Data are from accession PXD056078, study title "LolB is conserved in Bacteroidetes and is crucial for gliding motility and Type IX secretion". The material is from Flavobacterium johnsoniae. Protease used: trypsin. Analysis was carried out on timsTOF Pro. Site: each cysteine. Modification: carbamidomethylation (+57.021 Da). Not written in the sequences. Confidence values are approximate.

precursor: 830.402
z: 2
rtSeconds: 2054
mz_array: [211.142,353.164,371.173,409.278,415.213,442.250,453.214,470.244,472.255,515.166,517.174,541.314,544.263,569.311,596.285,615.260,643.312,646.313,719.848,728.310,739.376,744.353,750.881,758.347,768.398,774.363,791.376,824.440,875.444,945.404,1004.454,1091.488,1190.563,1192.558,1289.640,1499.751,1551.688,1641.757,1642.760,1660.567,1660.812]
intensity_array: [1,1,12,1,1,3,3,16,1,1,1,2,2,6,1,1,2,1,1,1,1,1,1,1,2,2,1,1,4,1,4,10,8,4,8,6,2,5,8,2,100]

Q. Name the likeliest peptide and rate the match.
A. CPIVVSETMVEHMK, 99%

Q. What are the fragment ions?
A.
y3	415.213
y4	544.263
y5	643.312
y6	774.363
y8	1004.454
y9	1091.488
y10	1190.563
y11	1289.640
y13	1499.751
b3	371.173
b4	470.244
b5	569.311
b3-H2O	353.164
a4	442.250
a5	541.314
PIVV internal	409.278

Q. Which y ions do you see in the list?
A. y3, y4, y5, y6, y8, y9, y10, y11 and y13.

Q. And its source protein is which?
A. alanine dehydrogenase (SAMN05444388_11076, A0A1M6TTI4), residues 273 to 286.